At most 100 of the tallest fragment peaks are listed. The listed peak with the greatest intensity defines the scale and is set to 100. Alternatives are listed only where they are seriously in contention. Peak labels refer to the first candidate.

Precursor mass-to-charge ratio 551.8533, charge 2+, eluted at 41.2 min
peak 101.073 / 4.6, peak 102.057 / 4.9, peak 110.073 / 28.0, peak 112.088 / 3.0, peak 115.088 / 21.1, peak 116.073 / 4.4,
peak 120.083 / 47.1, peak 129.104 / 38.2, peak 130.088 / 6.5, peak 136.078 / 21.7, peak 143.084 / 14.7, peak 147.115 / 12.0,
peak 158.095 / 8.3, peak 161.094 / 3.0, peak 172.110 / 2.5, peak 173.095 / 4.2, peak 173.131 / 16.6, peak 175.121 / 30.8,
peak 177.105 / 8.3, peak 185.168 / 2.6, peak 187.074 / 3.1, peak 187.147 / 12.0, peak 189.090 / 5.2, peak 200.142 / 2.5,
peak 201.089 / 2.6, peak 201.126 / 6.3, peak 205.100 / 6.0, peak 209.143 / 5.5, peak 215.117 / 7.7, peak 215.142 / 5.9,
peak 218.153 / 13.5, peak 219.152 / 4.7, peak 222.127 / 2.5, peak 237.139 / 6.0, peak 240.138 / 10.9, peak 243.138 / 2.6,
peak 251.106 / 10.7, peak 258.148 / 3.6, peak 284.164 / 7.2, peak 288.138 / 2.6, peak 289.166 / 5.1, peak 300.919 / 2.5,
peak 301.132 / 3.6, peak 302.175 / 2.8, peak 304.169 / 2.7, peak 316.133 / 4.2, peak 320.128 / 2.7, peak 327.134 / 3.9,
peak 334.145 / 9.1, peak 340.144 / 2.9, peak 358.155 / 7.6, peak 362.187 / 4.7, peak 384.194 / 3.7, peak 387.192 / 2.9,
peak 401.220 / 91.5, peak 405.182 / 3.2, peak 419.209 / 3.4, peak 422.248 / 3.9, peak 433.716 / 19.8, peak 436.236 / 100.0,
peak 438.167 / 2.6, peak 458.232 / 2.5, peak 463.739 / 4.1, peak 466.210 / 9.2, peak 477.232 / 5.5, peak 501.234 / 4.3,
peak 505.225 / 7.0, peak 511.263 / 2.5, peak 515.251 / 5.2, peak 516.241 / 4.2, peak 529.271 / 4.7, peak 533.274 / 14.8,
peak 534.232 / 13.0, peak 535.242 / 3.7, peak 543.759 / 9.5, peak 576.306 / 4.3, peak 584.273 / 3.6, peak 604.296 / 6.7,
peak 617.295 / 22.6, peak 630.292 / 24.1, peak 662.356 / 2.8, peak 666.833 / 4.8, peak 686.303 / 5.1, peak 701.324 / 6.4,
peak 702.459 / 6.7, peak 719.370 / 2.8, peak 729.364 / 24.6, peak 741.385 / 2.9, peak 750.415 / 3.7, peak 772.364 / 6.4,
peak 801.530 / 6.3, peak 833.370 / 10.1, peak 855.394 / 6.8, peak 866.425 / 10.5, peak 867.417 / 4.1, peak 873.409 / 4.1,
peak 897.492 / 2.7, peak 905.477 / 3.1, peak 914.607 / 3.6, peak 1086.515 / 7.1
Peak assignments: 147.115 y(1); 702.459 y(6); 801.530 y(7); 914.607 y(8); 189.090 b(2); 302.175 b(3); 129.104 y(1)-H2O; 130.088 y(1)-NH3; 284.164 b(3)-H2O; 161.094 a(2)
Assignment: STLVNSILKK - probable
Molecular formula: C49H91N13O15; Precursor mass error: +14.8 ppm; Share of listed intensity explained: 10%; Bonds covered: 4 of 9; Protein's organism: Carnobacterium divergens

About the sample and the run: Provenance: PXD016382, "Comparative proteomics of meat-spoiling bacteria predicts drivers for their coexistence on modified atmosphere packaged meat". Recorded for this sample: material: bacterial cells; medium: meat simulation medium; time: exponential growth phase. The enzyme used for digestion was trypsin. These are HCD spectra acquired on Q Exactive HF-X.